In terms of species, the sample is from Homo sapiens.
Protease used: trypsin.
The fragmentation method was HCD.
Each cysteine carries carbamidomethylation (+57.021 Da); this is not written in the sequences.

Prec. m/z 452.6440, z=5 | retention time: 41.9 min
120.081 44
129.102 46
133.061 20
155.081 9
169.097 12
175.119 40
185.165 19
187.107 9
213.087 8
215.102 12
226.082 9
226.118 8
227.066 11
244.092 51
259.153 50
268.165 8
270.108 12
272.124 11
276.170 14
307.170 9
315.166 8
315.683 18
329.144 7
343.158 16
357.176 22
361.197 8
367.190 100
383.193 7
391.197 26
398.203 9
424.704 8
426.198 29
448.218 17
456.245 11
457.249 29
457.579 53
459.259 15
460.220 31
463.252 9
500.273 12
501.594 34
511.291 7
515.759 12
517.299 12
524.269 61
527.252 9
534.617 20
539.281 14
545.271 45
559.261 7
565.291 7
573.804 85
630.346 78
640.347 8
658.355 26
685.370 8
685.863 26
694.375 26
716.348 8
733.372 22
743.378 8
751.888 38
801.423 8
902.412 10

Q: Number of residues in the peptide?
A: Its length is 19 residues.

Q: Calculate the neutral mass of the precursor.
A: Using (m/z − 1.00728) × 5, the mass is 2258.184 Da.

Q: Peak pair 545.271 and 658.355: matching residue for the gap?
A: With a residue mass of 113.084, leucine or isoleucine (L/I) matches the gap of 113.084.

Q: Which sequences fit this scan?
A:
1) FKDPGLVDQLVKADSEWRR	99%

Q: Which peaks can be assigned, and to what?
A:
| m/z | ion |
|---|---|
| 120.081 | F immonium |
| 155.081 | internal PG |
| 175.119 | y1 |
| 187.107 | internal VD-CO |
| 213.087 | internal DP |
| 215.102 | internal VD |
| 244.092 | internal DQ |
| 259.153 | y3^2 |
| 268.165 | internal PGL |
| 270.108 | internal DPG |
| 276.170 | b2 |
| 315.166 | internal KAD |
| 343.158 | internal VDQ |
| 357.176 | internal DQL |
| 367.190 | y5^2 |
| 383.193 | internal DPGL |
| 391.197 | b3 |
| 398.203 | internal KDPG |
| 424.704 | y6^2 |
| 456.245 | internal LVDQ |
| 460.220 | y7^2 |
| 463.252 | y11^3 |
| 500.273 | y3-NH3 |
| 501.594 | y12^3 |
| 515.759 | y8-NH3^2 |
| 517.299 | y3 |
| 524.269 | y8^2 |
| 534.617 | y13^3 |
| 545.271 | b5 |
| 559.261 | internal SEWR |
| 565.291 | y9-NH3^2 |
| 573.804 | y9^2 |
| 630.346 | y10^2 |
| 640.347 | b6-H2O |
| 658.355 | b6 |
| 685.370 | y11-H2O^2 |
| 685.863 | y11-NH3^2 |
| 694.375 | y11^2 |
| 716.348 | y5-NH3 |
| 733.372 | y5 |
| 743.378 | y12-NH3^2 |
| 751.888 | y12^2 |
| 801.423 | y13^2 |
| 902.412 | y7-NH3 |

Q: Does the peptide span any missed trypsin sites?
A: The peptide has 3, after K2, K12 and R18.

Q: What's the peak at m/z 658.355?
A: The peak at m/z 658.355 is the ion b6, which here means the first 6 residues (FKDPGL), charge 1+.